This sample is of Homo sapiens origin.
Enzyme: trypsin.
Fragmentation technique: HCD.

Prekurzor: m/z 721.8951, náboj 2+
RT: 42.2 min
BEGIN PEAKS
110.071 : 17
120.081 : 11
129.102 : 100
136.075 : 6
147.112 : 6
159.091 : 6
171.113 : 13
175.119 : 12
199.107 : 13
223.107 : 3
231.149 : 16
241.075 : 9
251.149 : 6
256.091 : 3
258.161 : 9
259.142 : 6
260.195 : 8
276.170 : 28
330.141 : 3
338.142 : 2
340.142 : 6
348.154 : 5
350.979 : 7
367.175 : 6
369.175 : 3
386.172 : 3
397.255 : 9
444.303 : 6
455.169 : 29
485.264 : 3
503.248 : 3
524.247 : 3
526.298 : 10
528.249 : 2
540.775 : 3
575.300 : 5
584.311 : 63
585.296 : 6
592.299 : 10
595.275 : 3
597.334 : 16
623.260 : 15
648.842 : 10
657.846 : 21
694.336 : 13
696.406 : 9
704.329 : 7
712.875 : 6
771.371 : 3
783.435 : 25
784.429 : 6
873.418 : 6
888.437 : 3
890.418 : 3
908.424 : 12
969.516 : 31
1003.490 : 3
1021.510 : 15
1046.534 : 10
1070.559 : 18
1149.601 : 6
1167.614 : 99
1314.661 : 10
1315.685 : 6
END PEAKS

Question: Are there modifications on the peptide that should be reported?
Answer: Yes. Modification entry: deamidation on Q9.

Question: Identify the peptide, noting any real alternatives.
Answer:
- KFPTWSVAQ[Deamidated]HLK	99%

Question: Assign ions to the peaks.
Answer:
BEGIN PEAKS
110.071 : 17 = Imm-H
120.081 : 11 = Imm-F
129.102 : 100 = y1-H2O
136.075 : 6 = n/a
147.112 : 6 = y1
159.091 : 6 = Imm-W
171.113 : 13 = int(VA)
175.119 : 12 = n/a
199.107 : 13 = int(PT)
223.107 : 3 = n/a
231.149 : 16 = n/a
241.075 : 9 = n/a
251.149 : 6 = int(HL)
256.091 : 3 = n/a
258.161 : 9 = b2-H2O
259.142 : 6 = b2-NH3
260.195 : 8 = y2
276.170 : 28 = b2
330.141 : 3 = n/a
338.142 : 2 = n/a
340.142 : 6 = n/a
348.154 : 5 = n/a
350.979 : 7 = n/a
367.175 : 6 = n/a
369.175 : 3 = n/a
386.172 : 3 = n/a
397.255 : 9 = y3
444.303 : 6 = n/a
455.169 : 29 = n/a
485.264 : 3 = y8^2
503.248 : 3 = n/a
524.247 : 3 = n/a
526.298 : 10 = y4
528.249 : 2 = n/a
540.775 : 3 = n/a
575.300 : 5 = y10-H2O^2
584.311 : 63 = y10^2
585.296 : 6 = n/a
592.299 : 10 = b10^2
595.275 : 3 = n/a
597.334 : 16 = y5
623.260 : 15 = n/a
648.842 : 10 = b11^2
657.846 : 21 = y11^2
694.336 : 13 = n/a
696.406 : 9 = y6
704.329 : 7 = n/a
712.875 : 6 = n/a
771.371 : 3 = n/a
783.435 : 25 = y7
784.429 : 6 = n/a
873.418 : 6 = n/a
888.437 : 3 = n/a
890.418 : 3 = n/a
908.424 : 12 = n/a
969.516 : 31 = y8
1003.490 : 3 = n/a
1021.510 : 15 = n/a
1046.534 : 10 = b9
1070.559 : 18 = y9
1149.601 : 6 = y10-H2O
1167.614 : 99 = y10
1314.661 : 10 = n/a
1315.685 : 6 = n/a
END PEAKS